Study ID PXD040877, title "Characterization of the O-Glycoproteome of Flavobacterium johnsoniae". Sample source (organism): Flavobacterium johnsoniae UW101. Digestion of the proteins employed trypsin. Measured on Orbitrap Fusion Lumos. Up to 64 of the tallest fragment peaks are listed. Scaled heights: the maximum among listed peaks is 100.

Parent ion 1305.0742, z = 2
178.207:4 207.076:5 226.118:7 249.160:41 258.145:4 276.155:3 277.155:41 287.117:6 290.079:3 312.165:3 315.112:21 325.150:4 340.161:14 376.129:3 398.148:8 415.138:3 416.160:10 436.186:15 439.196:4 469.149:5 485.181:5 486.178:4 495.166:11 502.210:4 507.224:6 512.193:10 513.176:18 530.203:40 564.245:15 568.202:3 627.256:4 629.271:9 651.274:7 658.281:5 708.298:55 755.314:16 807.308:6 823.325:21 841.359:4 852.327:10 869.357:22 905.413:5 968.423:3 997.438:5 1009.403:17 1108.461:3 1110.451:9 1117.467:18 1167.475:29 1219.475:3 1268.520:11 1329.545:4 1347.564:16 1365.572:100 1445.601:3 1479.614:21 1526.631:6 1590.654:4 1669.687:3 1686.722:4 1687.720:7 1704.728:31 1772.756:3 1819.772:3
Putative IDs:
1. YIVPGC[+57.0215]TNPQNPTGTWDGSGAC[+57.0215]EK (99%)
Calculated mass: 2608.1322 Da
Precursor mass error: +0.6 ppm
Explained intensity: 75%
Bonds covered: 16 of 23
Species: Flavobacterium johnsoniae
Precursor neutral mass: 2608.134 Da
Peak identities: 1365.57 [y(13)], 708.30 [y(7)], 277.16 [b(2)], 249.16 [a(2)], 530.20 [int. PGC[+57.0215]TN], 1704.73 [y(16)], 1167.48 [y(11)], 315.11 [int. PGC[+57.0215]], 823.33 [y(8)], 1479.61 [y(14)], 1117.47 [y(21)^2], 1009.40 [y(9)], 1347.56 [y(13)-18], 436.19 [y(3)], 564.25 [y(5)], 340.16 [int. NPQ], 1268.52 [y(12)], 416.16 [int. PGC[+57.0215]T], 1110.45 [y(10)], 651.27 [y(6)], 1687.72 [y(16)-18 M+1], 226.12 [int. PQ], 507.22 [y(4)], 905.41 [b(8)], 658.28 [int. PTGTWD], 627.26 [int. PGC[+57.0215]TNP], 1686.72 [y(16)-18], 258.15 [y(2)-18], 1590.65 [y(15)-17], 290.08 [int. C[+57.0215]E], 276.16 [y(2)], 376.13 [int. C[+57.0215]TN], 1108.46 [y(21)-18^2]